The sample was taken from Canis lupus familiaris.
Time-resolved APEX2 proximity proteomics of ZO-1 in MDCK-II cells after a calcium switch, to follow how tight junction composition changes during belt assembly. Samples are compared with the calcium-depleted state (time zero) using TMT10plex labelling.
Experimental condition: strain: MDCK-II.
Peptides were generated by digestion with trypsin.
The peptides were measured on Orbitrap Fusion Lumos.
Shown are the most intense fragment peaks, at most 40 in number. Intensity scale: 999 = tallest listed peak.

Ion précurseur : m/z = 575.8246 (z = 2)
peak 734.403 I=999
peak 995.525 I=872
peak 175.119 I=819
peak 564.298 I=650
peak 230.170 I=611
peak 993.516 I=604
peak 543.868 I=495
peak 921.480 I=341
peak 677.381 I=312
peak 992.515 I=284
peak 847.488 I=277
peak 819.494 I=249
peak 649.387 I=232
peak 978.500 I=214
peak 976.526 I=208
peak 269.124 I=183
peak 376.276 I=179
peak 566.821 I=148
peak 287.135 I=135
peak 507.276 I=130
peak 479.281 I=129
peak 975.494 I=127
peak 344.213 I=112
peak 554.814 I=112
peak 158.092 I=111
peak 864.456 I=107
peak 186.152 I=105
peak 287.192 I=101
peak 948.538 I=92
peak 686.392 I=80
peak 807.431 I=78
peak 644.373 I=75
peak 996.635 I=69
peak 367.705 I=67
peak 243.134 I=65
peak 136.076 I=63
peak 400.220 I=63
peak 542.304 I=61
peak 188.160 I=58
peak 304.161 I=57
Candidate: (tmt)-GGYGLGLER (99%)
Modifications: a TMT 6/10/11-plex tag on the N-terminus
Molecular formula: C48[13C]4H84N13[15N]O15
Bond coverage: 8 of 8
Precursor neutral mass: 1149.635 Da
Specificity: one end was not made by the enzyme
Stretches of unproven order: none
Fragment matches: immonium Y at 136.076 | y1-17 at 158.092 | y1 at 175.119 | intact tag at 230.170 | internal LE at 243.134 | y2-17 at 287.135 | b1 at 287.192 | y2 at 304.161 | b2 at 344.213 | y3-17 at 400.220 | a3 at 479.281 | b3 at 507.276 | b4 at 564.298 | p-18^2 at 566.821 | y6 at 644.373 | a5 at 649.387 | b5 at 677.381 | b6 at 734.403 | y7 at 807.431 | a7 at 819.494 | b7 at 847.488 | y8 at 864.456 | a8 at 948.538 | b8 at 976.526